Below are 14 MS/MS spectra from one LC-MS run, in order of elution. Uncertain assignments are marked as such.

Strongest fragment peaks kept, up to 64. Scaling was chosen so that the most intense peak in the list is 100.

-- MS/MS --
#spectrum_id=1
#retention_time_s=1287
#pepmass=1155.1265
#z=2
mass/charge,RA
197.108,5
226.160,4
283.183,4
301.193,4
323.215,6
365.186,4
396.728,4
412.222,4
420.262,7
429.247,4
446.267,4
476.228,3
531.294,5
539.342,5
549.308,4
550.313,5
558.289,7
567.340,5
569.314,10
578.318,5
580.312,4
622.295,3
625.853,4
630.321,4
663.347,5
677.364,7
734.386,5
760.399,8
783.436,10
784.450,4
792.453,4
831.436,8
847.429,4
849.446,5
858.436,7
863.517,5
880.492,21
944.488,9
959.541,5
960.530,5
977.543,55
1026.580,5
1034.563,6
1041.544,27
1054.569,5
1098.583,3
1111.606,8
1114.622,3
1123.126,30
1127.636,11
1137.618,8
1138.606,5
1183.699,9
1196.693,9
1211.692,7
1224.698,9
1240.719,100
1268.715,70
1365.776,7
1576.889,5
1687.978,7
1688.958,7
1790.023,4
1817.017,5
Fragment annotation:
1240.719 → a_11
1268.715 → b_11
977.543 → y_9-CH4SO
1123.126 → parent-CH4SO++
1041.544 → y_9
880.492 → y_8-CH4SO
783.436 → y_7-CH4SO
569.314 → b_10-H2O++
944.488 → y_8
1137.618 → b_10-H2O
677.364 → internal PPPKEQ
558.289 → y_5-CH4SO
1365.776 → b_12
1687.978 → b_15
420.262 → internal PPPK
1817.017 → b_16
567.340 → b_5
550.313 → b_5-NH3
578.318 → b_10++
539.342 → a_5
1138.606 → b_10-NH3
1054.569 → b_9
847.429 → y_7
625.853 → b_11-H2O++
365.186 → y_3
792.453 → b_7
429.247 → y_4-CH4SO
580.312 → internal PPKEQ
549.308 → internal PPPKE
622.295 → y_5
Peptide call: GRPK[+57.0215]APQVYTIPPPKEQM[+15.9949]AK (leaning); else [+57.0215]-GRPKAPQVYTIPPPKEQM[+15.9949]AK (doubtful)
Positional isomers that this scan does not fully resolve.

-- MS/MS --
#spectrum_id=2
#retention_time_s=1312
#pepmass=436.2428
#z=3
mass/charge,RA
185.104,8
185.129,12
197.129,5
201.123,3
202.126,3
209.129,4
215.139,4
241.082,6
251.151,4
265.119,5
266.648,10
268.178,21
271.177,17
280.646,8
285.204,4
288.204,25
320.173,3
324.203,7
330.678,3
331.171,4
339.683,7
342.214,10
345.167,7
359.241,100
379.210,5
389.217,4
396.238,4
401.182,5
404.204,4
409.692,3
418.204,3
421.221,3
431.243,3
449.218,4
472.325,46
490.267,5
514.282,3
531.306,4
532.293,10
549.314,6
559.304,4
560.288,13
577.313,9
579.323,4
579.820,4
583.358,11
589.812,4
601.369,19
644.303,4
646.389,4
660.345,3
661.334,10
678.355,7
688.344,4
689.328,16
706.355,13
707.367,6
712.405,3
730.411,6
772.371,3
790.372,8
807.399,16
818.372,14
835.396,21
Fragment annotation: none made
Peptide call: unidentified

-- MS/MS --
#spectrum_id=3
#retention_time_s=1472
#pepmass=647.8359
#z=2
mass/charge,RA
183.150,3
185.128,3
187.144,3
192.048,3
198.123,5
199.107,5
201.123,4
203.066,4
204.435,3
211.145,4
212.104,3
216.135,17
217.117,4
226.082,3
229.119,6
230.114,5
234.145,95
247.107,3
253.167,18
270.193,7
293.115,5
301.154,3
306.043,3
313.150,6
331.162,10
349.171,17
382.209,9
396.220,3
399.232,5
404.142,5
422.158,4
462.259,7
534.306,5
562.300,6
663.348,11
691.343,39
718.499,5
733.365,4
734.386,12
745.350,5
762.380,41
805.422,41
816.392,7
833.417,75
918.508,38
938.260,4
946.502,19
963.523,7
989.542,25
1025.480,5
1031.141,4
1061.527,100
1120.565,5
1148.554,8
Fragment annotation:
1061.527 → b_9
234.145 → y_2
833.417 → b_7
762.380 → b_6
805.422 → a_7
691.343 → b_5
918.508 → a_8
946.502 → b_8
253.167 → b_2-NH3
216.135 → y_2-H2O
349.171 → y_3
734.386 → a_6
663.348 → a_5
331.162 → y_3-H2O
382.209 → b_3-NH3
1148.554 → b_10
462.259 → y_4
816.392 → b_7-NH3
270.193 → b_2
229.119 → internal LN[+0.9840]
562.300 → b_4
534.306 → a_4
745.350 → b_6-NH3
1120.565 → a_10
399.232 → b_3
1025.480 → y_9
293.115 → internal EY
201.123 → internal LN[+0.9840]-CO
203.066 → internal N[+0.9840]S
422.158 → internal EYE
217.117 → y_2-NH3
185.128 → internal AL
Peptide call: LREYEAALN[+0.9840]SK (confident)
Precursor error: +0.6 ppm | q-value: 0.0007 | Source protein: Lamin-B1 (LMNB1, P20700) | Organism: Homo sapiens | Order not shown by the fragments: L1-R2

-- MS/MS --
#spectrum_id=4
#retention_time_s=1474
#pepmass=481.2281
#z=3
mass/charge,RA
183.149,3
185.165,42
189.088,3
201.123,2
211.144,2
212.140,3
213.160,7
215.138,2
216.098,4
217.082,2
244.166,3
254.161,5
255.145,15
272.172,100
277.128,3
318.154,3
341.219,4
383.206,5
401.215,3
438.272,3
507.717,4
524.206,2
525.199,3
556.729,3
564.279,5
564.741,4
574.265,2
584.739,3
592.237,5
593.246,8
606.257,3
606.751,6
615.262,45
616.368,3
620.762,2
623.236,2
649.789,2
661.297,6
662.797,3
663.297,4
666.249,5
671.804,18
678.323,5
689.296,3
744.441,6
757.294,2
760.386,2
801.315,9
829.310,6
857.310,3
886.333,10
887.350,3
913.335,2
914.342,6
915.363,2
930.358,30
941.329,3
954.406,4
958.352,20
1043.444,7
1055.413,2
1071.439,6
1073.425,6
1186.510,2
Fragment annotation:
272.172 → y_2
615.262 → y_10++
185.165 → a_2
671.804 → y_11++
255.145 → y_2-NH3
213.160 → b_2
606.751 → y_10-NH3++
661.297 → y_5-NH3
564.279 → y_4
678.323 → y_5
383.206 → y_3-H2O
254.161 → y_2-H2O
216.098 → internal TN
564.741 → y_9++
507.717 → y_8++
663.297 → y_11-NH3++
401.215 → y_3
662.797 → y_11-H2O++
606.257 → y_10-H2O++
215.138 → internal IT
Peptide call: VITNANENYEPR, carrying a sodium ion in place of a proton (+21.982 Da) at an undetermined site (fairly confident)

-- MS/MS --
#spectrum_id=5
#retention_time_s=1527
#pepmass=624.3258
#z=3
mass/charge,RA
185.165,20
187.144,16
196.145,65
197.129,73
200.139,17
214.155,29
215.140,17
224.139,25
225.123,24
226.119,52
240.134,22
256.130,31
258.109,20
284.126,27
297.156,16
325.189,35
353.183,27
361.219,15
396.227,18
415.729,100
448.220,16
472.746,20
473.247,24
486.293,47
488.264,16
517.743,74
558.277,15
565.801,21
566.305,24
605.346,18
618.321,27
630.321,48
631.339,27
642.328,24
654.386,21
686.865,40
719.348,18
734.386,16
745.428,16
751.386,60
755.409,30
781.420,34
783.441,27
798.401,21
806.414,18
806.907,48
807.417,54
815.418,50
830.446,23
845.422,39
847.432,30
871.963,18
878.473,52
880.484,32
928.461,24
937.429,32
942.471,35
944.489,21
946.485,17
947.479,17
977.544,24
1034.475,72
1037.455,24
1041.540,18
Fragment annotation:
415.729 → y_6++
751.386 → y_11++
815.418 → y_12++
630.321 → y_9++
806.907 → y_12-NH3++
686.865 → y_10++
214.155 → a_2
618.321 → parent-H2O+++
353.183 → b_3-NH3
224.139 → b_2-H2O
566.305 → y_8++ iso1
928.461 → y_7-NH3
473.247 → y_7++
225.123 → b_2-NH3
830.446 → y_6
565.801 → y_8++
719.348 → b_11-H2O++
806.414 → y_12-H2O++
1041.540 → b_8
871.963 → y_13++
Peptide call: QLQELEK[+57.0215]DEREQLR (leaning)

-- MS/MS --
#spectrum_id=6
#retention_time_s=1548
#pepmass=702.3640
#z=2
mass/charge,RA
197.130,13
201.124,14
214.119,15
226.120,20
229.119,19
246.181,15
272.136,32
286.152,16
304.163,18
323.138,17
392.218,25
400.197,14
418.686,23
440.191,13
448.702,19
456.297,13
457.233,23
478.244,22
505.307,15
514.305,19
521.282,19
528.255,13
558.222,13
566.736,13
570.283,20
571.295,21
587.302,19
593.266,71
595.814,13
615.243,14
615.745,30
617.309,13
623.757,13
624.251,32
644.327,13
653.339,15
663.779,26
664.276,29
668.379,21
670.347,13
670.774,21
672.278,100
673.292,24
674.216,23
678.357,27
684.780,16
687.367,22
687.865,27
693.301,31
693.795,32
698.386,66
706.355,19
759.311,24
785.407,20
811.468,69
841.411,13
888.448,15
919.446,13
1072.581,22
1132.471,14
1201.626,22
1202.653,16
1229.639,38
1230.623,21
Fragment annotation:
593.266 → b_5
811.468 → y_7
698.386 → y_6
678.357 → a_6
785.407 → b_7-H2O
514.305 → y_4
706.355 → b_6
587.302 → y_10-NH3++
304.163 → y_2
286.152 → y_2-H2O
214.119 → b_2
595.814 → y_10++
644.327 → y_11-NH3++
Peptide call: VNNKDLPSPIER with a sodium ion in place of a proton (+21.982 Da); the site is not settled (tentative)

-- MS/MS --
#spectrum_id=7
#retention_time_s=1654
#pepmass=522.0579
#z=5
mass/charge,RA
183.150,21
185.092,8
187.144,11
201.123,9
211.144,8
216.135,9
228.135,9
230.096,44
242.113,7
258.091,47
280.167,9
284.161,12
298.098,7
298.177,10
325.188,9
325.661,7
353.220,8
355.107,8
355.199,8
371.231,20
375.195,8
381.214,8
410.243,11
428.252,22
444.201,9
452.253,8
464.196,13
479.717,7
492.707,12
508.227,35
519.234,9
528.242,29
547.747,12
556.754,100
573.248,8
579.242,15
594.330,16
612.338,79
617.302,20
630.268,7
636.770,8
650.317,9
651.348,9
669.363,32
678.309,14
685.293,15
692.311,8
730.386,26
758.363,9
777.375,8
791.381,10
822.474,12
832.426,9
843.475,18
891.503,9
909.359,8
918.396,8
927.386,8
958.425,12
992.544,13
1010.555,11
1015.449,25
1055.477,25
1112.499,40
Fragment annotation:
556.754 → y_8++
612.338 → b_6
258.091 → internal PC[+57.0215]
230.096 → internal PC[+57.0215]-CO
1112.499 → y_8
508.227 → y_7++
1015.449 → y_7
183.150 → internal PI-CO
371.231 → b_3
594.330 → b_6-H2O
685.293 → y_10++
992.544 → b_10-H2O
547.747 → y_8-H2O++
822.474 → b_8
1010.555 → b_10
298.177 → internal PIS
891.503 → b_9-H2O
201.123 → internal IS
325.188 → internal INP
444.201 → y_3
758.363 → y_5
280.167 → internal PIS-H2O
228.135 → internal IN
918.396 → y_6
636.770 → y_9++
573.248 → y_4
452.253 → internal PSGPI
355.199 → b_7++
353.220 → b_3-H2O
185.092 → internal PS
211.144 → internal PI
298.098 → internal C[+57.0215]H
242.113 → internal PSG
Peptide call: KLEPSGPISTINPC[+57.0215]PPC[+57.0215]K[+57.0215]EC[+57.0215]HK (tentative); else KLEPSGPISTINPC[+57.0215]PPC[+57.0215]KE[+57.0215]C[+57.0215]HK (doubtful)
Positional isomers that this scan does not fully resolve.

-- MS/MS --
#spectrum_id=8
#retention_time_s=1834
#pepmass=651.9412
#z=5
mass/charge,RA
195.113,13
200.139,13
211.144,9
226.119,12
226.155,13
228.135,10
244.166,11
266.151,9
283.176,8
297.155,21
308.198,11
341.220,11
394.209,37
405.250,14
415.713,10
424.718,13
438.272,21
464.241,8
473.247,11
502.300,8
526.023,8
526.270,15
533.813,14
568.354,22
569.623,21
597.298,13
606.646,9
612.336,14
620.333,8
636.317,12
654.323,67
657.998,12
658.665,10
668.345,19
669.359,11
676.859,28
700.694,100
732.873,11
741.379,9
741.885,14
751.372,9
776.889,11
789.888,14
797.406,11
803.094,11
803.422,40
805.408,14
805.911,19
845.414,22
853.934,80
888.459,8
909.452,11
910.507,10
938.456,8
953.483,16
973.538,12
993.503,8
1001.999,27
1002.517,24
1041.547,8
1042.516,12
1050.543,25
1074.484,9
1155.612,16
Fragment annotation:
700.694 → y_22+++
853.934 → y_18++
654.323 → b_8
803.422 → y_25+++ iso1
394.209 → internal PPAQ
676.859 → y_14++
1001.999 → y_21++
1050.543 → y_22++
845.414 → y_18-NH3++
568.354 → y_5
569.623 → y_18+++
297.155 → internal PAQ
805.911 → y_17++ iso1
668.345 → y_21+++
1155.612 → b_13
953.483 → y_20++
526.270 → b_6
533.813 → y_10++
805.408 → y_17++
741.885 → y_15++ iso1
405.250 → internal PPPL
424.718 → b_10++
226.155 → y_2-H2O
597.298 → b_7
195.113 → internal PP
636.317 → b_8-H2O
1042.516 → b_12
226.119 → b_5-H2O++
909.452 → y_19-NH3++
732.873 → y_15-NH3++
244.166 → y_2
308.198 → internal PPL
473.247 → b_11++
803.094 → y_25+++
776.889 → y_16++
228.135 → internal GLG
910.507 → y_9
415.713 → b_10-H2O++
266.151 → b_3-NH3
741.379 → y_15++
751.372 → b_9
211.144 → internal PL
993.503 → y_21-NH3++
502.300 → internal PPPPL
1041.547 → y_22-H2O++
283.176 → b_3
464.241 → b_11-H2O++
Peptide call: GPKGEGAGPPPPLPPAQPGAEGGGDRGLGDRPAPK at M+1 (confident)
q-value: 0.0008 | Order not shown by the fragments: G1-K3, G4-G6, A16-Q17, G22-D25, G27-D30, R31-A33, P34-K35

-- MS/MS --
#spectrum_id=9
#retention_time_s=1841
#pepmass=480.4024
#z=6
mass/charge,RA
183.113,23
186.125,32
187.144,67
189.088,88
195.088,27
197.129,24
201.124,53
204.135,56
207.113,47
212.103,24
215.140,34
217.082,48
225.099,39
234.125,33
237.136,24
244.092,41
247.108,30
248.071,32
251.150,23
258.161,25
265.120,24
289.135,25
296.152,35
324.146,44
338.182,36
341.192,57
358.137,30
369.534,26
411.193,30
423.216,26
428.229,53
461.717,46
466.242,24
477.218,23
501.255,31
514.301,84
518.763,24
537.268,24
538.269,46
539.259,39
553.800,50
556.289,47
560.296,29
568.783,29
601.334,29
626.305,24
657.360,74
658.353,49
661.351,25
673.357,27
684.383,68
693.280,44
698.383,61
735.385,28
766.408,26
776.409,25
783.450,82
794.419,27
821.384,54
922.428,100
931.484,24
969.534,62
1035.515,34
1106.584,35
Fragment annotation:
783.450 → y_7
684.383 → y_6
969.534 → y_8
341.192 → y_3
204.135 → y_2
428.229 → y_4
201.124 → b_2
553.800 → y_9++
556.289 → y_5
538.269 → y_5-H2O
539.259 → y_5-NH3
1106.584 → y_9
186.125 → y_2-H2O
501.255 → y_12+++
411.193 → y_4-NH3
369.534 → y_9+++
423.216 → internal HWV
183.113 → b_2-H2O
477.218 → internal SC[+57.0215]KT
Peptide call: ISC[+57.0215]KTSGYTFTEYTMHWVKQSHGK at M+1 (fairly confident)
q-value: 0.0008 | Order not shown by the fragments: I1-S2, C3-E12, Y13-M15, G23-K24

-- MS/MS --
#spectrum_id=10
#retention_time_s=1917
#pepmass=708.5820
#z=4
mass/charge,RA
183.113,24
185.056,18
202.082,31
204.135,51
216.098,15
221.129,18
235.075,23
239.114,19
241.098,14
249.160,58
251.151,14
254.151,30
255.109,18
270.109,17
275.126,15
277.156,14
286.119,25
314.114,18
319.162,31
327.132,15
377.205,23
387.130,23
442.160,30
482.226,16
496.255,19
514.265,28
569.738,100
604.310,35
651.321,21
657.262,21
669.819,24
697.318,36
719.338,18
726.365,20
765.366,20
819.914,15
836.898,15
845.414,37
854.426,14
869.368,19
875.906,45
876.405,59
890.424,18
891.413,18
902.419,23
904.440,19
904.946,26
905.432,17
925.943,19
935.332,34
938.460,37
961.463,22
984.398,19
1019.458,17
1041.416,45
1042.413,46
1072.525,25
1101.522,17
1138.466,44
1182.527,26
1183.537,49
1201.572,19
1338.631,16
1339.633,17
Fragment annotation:
377.205 → y_4
Peptide call: AEDTGIYYC[+57.0215]TTGFAYWGQGTLVTVSA (doubtful)

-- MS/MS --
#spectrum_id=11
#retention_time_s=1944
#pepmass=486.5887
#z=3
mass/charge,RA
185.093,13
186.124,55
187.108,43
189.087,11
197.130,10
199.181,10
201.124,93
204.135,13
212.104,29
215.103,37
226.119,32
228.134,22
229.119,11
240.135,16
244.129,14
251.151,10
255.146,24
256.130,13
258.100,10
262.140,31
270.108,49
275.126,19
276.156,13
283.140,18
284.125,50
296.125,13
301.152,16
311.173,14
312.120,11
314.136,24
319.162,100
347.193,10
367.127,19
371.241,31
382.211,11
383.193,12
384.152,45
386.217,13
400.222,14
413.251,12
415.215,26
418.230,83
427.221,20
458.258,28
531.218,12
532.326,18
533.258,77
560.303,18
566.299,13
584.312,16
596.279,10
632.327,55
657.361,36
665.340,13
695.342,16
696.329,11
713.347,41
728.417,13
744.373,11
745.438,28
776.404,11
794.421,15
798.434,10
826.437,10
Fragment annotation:
319.162 → y_3
418.230 → y_4
533.258 → y_5
632.327 → y_6
187.108 → a_2
713.347 → b_6
215.103 → b_2
262.140 → y_2
314.136 → internal PSE
427.221 → internal PSEI
240.135 → b_4-H2O++
695.342 → b_6-H2O
301.152 → y_3-H2O
400.222 → b_3
244.129 → y_2-H2O
566.299 → b_5-H2O
296.125 → internal PSE-H2O
383.193 → b_3-NH3
382.211 → b_3-H2O
826.437 → b_7
798.434 → a_7
Peptide call: VDK[+57.0215]PSEIVDVGDK (tentative); else [+57.0215]-VDKPSEIVDVGDK (doubtful)
Positional isomers that this scan does not fully resolve.

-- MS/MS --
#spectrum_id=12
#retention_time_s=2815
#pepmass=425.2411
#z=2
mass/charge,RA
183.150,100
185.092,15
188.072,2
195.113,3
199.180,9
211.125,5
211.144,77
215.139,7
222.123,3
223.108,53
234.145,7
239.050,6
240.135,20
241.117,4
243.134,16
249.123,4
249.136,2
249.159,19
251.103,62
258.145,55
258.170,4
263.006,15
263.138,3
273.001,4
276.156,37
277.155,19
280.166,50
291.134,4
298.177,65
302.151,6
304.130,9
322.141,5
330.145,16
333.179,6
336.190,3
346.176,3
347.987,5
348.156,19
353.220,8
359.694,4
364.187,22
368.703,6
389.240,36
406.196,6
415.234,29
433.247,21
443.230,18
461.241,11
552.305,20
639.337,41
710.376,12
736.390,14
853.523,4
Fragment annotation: none made
Peptide call: none found

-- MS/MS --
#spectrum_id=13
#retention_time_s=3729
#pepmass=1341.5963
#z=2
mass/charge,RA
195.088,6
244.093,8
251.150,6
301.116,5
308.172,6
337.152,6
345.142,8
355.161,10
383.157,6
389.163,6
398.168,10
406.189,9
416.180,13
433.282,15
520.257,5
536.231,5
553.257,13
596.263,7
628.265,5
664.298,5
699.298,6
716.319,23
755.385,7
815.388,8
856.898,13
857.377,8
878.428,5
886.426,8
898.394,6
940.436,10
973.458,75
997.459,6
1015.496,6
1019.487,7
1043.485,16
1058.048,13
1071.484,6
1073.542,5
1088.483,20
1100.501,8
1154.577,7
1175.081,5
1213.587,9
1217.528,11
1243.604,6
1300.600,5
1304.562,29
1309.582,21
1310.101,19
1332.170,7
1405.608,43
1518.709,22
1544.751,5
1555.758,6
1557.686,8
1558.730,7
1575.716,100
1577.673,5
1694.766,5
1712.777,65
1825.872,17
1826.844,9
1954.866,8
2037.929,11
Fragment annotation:
973.458 → y_8
716.319 → y_5
1043.485 → y_18++
553.257 → y_4
416.180 → b_5-H2O
406.189 → y_3
1826.844 → y_16
815.388 → y_6
886.426 → y_7
857.377 → y_15++
345.142 → b_4-H2O
244.093 → b_3-H2O
699.298 → y_5-NH3
389.163 → y_3-NH3
1577.673 → b_15-H2O
536.231 → y_4-NH3
Peptide call: SSSTAYMQLSSLTSENSAVYFC[+57.0215]AR plus a sodium ion in place of a proton (+21.982 Da), site not determined (tentative)

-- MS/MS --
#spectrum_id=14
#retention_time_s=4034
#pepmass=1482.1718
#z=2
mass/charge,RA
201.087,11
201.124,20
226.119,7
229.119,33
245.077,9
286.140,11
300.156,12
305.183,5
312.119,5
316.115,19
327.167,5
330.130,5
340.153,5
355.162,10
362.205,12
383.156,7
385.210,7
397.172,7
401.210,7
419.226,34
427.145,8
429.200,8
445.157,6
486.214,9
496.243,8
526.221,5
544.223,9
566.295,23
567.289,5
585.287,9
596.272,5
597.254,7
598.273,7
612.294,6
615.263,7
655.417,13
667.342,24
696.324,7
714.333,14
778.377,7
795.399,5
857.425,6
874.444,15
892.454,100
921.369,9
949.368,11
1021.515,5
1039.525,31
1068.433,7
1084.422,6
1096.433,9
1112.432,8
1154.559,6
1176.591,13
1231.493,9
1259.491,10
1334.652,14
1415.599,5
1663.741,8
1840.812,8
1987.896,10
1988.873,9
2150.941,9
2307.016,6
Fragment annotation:
892.454 → y_9
419.226 → y_5
229.119 → b_2
1039.525 → y_10
667.342 → y_7
566.295 → y_6
201.124 → a_2
316.115 → internal AED
874.444 → y_9-H2O
714.333 → b_7
1334.652 → y_13
1176.591 → y_11
300.156 → b_3
362.205 → y_4
286.140 → internal DLG
201.087 → internal EA
1987.896 → y_17
245.077 → internal ED
2150.941 → y_18
544.223 → b_5
429.200 → b_4
385.210 → internal DLGV
226.119 → internal PQ
696.324 → b_7-H2O
778.377 → y_8-NH3
445.157 → internal EAED
2307.016 → y_20
1021.515 → y_10-H2O
305.183 → y_3
312.119 → internal EAE-H2O
795.399 → y_8
330.130 → internal EAE
327.167 → internal PQT
Peptide call: VEAEDLGVYYC[+57.0215]W[+15.9949]QGTHFPQTFGGGTK (leaning)

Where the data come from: The peptides result from digestion with trypsin. Acquisition: HCD on Q Exactive.